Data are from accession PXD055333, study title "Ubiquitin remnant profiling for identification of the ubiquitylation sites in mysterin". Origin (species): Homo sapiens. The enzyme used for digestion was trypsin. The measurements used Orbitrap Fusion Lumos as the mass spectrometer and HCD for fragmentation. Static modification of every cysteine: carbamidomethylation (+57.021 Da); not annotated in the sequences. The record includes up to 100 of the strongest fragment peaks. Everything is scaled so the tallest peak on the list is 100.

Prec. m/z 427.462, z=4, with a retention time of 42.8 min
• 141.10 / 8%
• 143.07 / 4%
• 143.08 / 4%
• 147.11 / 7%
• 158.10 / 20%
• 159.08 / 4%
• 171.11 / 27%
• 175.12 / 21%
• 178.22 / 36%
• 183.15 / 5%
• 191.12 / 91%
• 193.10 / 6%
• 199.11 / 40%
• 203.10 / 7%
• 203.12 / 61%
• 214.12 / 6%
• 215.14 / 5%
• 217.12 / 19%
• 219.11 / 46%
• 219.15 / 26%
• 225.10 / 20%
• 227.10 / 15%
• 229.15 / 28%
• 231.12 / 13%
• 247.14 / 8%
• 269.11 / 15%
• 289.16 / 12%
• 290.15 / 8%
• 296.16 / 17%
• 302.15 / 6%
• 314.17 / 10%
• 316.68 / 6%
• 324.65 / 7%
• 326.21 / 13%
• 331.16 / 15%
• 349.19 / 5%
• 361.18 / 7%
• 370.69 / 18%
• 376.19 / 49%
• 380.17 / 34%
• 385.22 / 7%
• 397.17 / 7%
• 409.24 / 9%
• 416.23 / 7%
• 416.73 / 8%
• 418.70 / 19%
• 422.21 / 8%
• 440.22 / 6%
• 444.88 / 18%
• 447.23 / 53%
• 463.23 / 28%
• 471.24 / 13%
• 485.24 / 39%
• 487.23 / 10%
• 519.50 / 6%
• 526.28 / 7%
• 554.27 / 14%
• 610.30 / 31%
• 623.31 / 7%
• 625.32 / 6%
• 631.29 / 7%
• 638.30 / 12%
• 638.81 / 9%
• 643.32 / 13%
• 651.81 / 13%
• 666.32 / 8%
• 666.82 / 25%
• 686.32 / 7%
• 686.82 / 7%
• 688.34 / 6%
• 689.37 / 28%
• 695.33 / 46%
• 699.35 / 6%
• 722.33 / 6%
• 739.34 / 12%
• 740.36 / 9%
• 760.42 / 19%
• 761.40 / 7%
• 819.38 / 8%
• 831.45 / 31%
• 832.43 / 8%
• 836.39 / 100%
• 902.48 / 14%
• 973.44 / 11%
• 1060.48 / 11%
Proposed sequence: AFVSK(+114.04)SHPEFSSNR - 0.99
Formula: C74H111N23O24
Calculated mass: 1705.8172 Da
Explained intensity: 36%
Bonds covered: 12 of 13
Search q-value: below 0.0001
Protein match: Ubiquitin carboxyl-terminal hydrolase 13 (USP13, Q92995)
Position in protein: 431-444
Protein's organism: Homo sapiens
Measured neutral mass: 1705.819 Da
Order not shown by the fragments: A1-F2
Matched peaks: y7 = 836.39 | a2 = 191.12 | y3 = 376.19 | y11(2+) = 695.33 | b2 = 219.11 | y5 = 610.30 | y4 = 463.23 | y1 = 175.12 | y7(2+) = 418.70 | internal SK(+114.04)SH = 554.27 | y10(2+) = 651.81 | y6 = 739.34 | y2 = 289.16 | y8 = 973.44 | y9 = 1060.48 | y8(2+) = 487.23 | b11(2+) = 666.32 | y11-17(2+) = 686.82 | y11-18(2+) = 686.32